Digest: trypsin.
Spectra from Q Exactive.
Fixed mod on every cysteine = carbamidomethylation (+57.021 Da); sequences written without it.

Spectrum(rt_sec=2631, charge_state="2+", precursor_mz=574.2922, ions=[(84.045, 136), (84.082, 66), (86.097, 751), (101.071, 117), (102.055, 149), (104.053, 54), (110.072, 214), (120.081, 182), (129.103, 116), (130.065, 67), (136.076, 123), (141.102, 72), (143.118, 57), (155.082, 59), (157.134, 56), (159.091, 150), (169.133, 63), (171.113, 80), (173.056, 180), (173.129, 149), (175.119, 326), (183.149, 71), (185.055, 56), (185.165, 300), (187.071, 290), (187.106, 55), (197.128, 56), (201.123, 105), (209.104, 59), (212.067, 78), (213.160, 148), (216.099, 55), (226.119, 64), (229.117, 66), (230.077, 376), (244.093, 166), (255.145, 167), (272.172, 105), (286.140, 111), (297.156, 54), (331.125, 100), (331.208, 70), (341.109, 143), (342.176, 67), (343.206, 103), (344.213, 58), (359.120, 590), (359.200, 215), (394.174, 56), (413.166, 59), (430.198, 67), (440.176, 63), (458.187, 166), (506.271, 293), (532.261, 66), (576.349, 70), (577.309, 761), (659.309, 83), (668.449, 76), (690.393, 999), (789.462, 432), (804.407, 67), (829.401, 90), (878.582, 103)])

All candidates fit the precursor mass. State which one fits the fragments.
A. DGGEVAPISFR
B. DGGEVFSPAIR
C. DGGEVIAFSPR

C

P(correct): 99%
Annotated peaks: y1 (175.119), y2 (272.172), y3 (359.200), y4 (506.271), y5 (577.309), y6 (690.393), y7 (789.462), b2 (173.056), b3 (230.077), b4 (359.120), b5 (458.187), y2-NH3 (255.145), y3-NH3 (342.176), b3-H2O (212.067), b4-H2O (341.109), b5-H2O (440.176), a4 (331.125), int. VI-CO (185.165), int. GE (187.071), int. EV-CO (201.123), int. VI (213.160), int. EV (229.117), int. GGE (244.093), int. GEV (286.140), immonium E-H2O (84.045), immonium L/I (86.097), immonium E (102.055), immonium F (120.081)